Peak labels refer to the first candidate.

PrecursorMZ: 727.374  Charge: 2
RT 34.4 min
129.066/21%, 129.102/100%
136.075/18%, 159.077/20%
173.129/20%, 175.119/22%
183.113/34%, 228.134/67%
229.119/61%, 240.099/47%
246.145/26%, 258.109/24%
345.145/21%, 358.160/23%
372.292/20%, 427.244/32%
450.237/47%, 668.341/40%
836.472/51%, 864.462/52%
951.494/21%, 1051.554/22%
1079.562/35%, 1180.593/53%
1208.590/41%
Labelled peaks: 246.145 [y2], 427.244 [b4], 668.341 [b7], 864.462 [b9], 951.494 [b10], 1079.562 [b12], 1208.590 [b13], 228.134 [y2-H2O], 229.119 [y2-NH3], 358.160 [y3-NH3], 129.102 [a2], 836.472 [a9], 1051.554 [a12], 1180.593 [a13], 129.066 [int. GA], 240.099 [int. EQ-H2O], 258.109 [int. EQ]
What it could be: {"GVNRPSGPVSGAEQV": "90%"}
PTMs: none; Calculated monoisotopic mass: 1452.7321 Da; Share of listed intensity explained: 78%; Backbone bonds with an ion: 6 of 14; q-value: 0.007; From protein: Aquaporin (NFIA_030090, A1D9U6); Residues: 302-316

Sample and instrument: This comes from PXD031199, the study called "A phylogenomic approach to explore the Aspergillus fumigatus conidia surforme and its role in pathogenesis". Recorded for this sample: material: conidial surface peptides (trypsin shaving); medium: potato dextrose agar. Proteins were cut into peptides with trypsin. The instrument used was Q Exactive HF.